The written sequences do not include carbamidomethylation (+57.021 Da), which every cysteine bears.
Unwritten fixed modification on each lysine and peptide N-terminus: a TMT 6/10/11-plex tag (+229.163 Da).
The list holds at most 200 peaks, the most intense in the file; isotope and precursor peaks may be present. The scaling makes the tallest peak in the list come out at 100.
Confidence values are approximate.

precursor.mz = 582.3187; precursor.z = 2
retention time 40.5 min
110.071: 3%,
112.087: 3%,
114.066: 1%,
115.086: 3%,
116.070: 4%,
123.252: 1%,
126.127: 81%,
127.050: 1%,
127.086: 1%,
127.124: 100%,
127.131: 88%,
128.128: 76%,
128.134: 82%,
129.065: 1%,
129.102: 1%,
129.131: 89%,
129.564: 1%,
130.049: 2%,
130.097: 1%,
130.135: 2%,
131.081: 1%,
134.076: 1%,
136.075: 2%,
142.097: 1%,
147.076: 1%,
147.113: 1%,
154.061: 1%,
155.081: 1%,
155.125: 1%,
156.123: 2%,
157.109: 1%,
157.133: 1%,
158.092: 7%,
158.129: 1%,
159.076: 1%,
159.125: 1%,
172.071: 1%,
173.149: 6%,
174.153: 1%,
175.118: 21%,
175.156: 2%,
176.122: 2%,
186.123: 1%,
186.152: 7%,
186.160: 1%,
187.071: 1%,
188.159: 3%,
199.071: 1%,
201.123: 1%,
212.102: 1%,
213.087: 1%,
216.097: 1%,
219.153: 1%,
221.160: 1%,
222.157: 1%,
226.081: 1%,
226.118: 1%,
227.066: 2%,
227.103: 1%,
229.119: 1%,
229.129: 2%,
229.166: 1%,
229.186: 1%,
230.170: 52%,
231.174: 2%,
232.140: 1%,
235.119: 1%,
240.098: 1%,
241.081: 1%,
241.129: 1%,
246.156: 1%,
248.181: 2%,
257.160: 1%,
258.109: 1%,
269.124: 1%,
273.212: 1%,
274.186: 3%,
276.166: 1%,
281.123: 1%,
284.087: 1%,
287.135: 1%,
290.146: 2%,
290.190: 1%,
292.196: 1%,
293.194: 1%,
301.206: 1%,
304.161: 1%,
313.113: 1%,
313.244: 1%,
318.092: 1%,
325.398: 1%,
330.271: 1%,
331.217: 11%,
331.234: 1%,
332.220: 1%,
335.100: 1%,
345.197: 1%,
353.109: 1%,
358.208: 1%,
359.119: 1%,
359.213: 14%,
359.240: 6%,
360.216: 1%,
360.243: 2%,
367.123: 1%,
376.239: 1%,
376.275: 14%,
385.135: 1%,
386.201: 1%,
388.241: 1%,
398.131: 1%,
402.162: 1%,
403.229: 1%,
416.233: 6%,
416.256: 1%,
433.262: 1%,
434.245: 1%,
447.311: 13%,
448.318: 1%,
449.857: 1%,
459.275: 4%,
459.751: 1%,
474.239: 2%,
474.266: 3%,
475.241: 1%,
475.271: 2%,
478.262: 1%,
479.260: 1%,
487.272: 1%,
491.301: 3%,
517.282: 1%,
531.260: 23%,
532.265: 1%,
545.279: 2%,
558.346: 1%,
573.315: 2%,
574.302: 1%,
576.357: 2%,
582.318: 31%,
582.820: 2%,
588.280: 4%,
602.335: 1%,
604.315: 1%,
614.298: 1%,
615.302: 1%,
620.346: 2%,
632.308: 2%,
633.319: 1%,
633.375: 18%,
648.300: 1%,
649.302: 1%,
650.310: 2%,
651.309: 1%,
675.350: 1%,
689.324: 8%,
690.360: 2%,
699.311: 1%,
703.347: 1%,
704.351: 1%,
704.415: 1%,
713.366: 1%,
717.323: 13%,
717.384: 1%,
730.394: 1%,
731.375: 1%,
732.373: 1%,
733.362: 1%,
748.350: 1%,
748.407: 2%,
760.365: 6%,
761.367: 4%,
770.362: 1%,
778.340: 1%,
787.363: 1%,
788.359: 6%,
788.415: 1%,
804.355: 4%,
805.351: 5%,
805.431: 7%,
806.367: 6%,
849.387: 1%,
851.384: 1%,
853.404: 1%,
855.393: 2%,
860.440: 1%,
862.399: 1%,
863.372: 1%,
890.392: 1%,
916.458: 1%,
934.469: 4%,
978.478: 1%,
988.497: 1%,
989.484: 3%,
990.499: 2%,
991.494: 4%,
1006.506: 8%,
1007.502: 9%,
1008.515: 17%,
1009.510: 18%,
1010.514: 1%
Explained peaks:
126.127	reporter ion
127.124	reporter ion
127.131	reporter ion
128.128	reporter ion
128.134	reporter ion
129.131	reporter ion
130.135	reporter ion
230.170	intact tag
231.174	intact tag isotope
240.098	GEA-H2O internal
258.109	GEA internal
331.217	a1
332.220	a1 isotope
359.119	GDGE internal
359.213	b1
360.216	b1 isotope
376.275	y1
388.241	a2
416.233	b2
447.311	y2
448.318	y2 isotope
531.260	b3
532.265	b3 isotope
558.346	y3-H2O
573.315	prec-H2O++
576.357	y3
582.318	prec++
582.820	prec++ isotope
588.280	b4
633.375	y4
689.324	a5
699.311	b5-H2O
717.323	b5
730.394	y5-H2O
731.375	y5-NH3
732.373	y5-NH3 isotope
748.407	y5
760.365	a6
761.367	a6 isotope
788.359	b6
Best hit: EGDGEAK
Estimated probability: 0.99
Modified residues: only the fixed ones
Formula: C43[13C]8H84N10[15N]2O18
Monoisotopic mass: 1162.6236 Da
Share of listed intensity explained: 72%
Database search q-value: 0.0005
Protein: Succinyl-CoA:3-ketoacid coenzyme A transferase 1, mitochondrial (OXCT1, P55809)
Organism: Homo sapiens
Measured neutral mass: 1162.623 Da

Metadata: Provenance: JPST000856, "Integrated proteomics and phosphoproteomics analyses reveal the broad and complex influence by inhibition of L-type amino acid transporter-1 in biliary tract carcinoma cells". Sample species: Homo sapiens. Recorded for this sample: strain: KKU-055; material: biliary tract cancer cells; extract: whole proteome. Digestion enzyme: trypsin. The instrument used was Q Exactive.